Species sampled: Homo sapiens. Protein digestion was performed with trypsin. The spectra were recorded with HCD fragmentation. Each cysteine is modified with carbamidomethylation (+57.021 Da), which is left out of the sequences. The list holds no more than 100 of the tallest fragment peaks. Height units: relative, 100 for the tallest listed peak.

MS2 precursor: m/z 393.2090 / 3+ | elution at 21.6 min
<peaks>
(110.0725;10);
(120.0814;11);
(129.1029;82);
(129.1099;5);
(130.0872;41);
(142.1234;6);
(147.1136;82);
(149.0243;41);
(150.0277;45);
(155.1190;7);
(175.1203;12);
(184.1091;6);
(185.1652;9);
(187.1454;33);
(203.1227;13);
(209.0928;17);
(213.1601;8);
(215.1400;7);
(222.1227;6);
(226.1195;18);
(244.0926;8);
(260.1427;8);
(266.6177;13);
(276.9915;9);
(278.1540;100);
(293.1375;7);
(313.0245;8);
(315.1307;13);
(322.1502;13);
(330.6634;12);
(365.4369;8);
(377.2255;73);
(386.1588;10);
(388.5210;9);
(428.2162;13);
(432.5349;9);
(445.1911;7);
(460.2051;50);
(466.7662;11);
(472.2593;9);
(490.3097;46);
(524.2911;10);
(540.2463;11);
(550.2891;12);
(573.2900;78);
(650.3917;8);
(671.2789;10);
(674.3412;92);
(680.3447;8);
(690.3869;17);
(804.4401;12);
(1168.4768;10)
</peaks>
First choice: MNKNEAIVMK
Certainty: 99%
Modifications: none; Molecular formula: C49H88N14O15S2; Monoisotopic mass: 1176.5995 Da; Explained intensity: 44%; Protein match: Protein BCAP (ODF2L, Q9ULJ1); Protein's organism: Homo sapiens; Observed mass: 1176.605 Da; Residues whose order the peaks leave open: M1-N2, E5-A6
Matched peaks:
278.15 y(2)
147.11 y(1)
129.10 y(1)-H2O
377.23 y(3)
490.31 y(4)
130.09 y(1)-NH3
690.39 y(6)
315.13 int(NEA)
428.22 int(NEAI)
804.44 y(7)
466.77 y(8)^2+
671.28 b(6)-NH3
260.14 y(2)-H2O